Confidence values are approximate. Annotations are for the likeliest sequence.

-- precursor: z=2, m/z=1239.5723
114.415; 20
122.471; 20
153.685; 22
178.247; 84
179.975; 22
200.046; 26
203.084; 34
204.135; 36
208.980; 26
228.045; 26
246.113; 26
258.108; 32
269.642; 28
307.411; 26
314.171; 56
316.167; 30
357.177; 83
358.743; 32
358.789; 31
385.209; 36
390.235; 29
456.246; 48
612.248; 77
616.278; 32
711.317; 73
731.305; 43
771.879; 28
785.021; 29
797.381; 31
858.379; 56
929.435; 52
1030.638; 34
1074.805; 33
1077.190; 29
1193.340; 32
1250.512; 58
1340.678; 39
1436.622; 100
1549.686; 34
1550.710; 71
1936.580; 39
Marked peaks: 204.14 [y2], 390.24 [y4], 612.25 [y5], 711.32 [y6], 858.38 [y7], 1250.51 [y10], 1436.62 [y12], 1549.69 [y13], 314.17 [b3], 385.21 [b4], 456.25 [b5], 929.44 [b9], 258.11 [int. DAA], 357.18 [int. VDAA]
Possible peptides: {"VVDAAMDNLISVDNYFVC(cys)SVGK": "90%"}
PTMs: cysteinylation on C18
Elemental formula: C106H168N26O36S3
Calculated mass: 2477.1277 Da
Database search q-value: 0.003
Neutral mass: 2477.130 Da

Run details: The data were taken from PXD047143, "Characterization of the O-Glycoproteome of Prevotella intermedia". Sample origin: Prevotella intermedia ATCC 25611 = DSM 20706. The sample: strain: ATCC 25611. Digestion was done with trypsin. MS/MS acquired on Orbitrap Fusion Lumos.